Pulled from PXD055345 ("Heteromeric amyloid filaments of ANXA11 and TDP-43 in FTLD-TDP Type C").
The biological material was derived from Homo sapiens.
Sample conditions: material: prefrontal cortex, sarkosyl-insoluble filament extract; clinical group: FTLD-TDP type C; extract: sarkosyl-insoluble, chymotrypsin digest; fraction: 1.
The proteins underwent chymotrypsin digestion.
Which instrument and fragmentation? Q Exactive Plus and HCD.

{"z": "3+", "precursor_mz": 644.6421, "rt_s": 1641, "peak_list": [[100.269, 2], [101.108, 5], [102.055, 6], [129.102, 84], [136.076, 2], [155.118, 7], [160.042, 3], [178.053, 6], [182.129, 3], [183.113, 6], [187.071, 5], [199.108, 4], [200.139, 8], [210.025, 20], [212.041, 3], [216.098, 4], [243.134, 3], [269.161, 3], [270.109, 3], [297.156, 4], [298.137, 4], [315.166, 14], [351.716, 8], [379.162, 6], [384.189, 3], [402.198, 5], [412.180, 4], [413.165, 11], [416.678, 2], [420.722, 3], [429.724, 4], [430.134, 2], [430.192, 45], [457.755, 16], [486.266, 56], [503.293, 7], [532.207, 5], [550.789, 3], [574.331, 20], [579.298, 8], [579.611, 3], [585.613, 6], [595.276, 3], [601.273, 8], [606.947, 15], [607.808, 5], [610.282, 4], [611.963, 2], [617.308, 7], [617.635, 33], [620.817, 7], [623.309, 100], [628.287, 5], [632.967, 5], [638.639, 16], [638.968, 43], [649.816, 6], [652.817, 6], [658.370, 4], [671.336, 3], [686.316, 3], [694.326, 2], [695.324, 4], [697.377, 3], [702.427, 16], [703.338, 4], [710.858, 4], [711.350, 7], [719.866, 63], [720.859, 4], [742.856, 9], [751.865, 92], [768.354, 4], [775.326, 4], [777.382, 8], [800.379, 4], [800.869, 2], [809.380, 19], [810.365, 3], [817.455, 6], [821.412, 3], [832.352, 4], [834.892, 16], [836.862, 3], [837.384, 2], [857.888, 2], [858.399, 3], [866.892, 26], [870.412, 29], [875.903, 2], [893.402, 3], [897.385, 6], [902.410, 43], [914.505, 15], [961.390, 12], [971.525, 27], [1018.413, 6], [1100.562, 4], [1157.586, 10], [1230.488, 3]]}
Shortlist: {"KADDPTM(ox)GEGPDKARSQL": "99%"}
Mods: oxidation on M7; Formula: C78H130N24O31S; Monoisotopic mass: 1930.9055 Da; Precursor mass error: -0.5 ppm; Intensity explained: 75%; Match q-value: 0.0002; Precursor neutral mass: 1930.904 Da; Order not fixed by the main ion series: R15-L18
What each peak is:
a1	101.108
imm E	102.055
b2-H2O	182.129
b2-NH3	183.113
internal-AD	187.071
internal-PT	199.108
b2	200.139
internal-SQ	216.098
y2-NH3	243.134
internal-GPD	270.109
b3-H2O	297.156
b3-NH3	298.137
b3	315.166
y6++	351.716
b7-H2O++	379.162
a4	402.198
b4-H2O	412.180
b4-NH3	413.165
b8++	416.678
b4	430.192
y8++	457.755
y9++	486.266
y4	503.293
internal-PTM(ox)GE	532.207
y10++	550.789
y5	574.331
y11++	579.298
b6-H2O	610.282
y12-CH4SO++	620.817
p-CH4SO+++	623.309
b6	628.287
p-H2O+++	638.639
p-NH3+++	638.968
y12++	652.817
y13-CH4SO++	671.336
y6	702.427
y13++	703.338
y14-CH4SO++	719.866
y14-H2O++	742.856
y14++	751.865
b8-CH4SO	768.354
b7	775.326
y15-CH4SO++	777.382
y15-H2O++	800.379
y15-NH3++	800.869
y15++	809.380
y7	817.455
b8	832.352
y16-CH4SO++	834.892
y16-H2O++	857.888
y16++	866.892
y17-CH4SO++	870.412
y17-H2O++	893.402
y17++	902.410
y8	914.505
b9	961.390
y9	971.525
b10	1018.413
y10	1100.562
y11	1157.586
b12	1230.488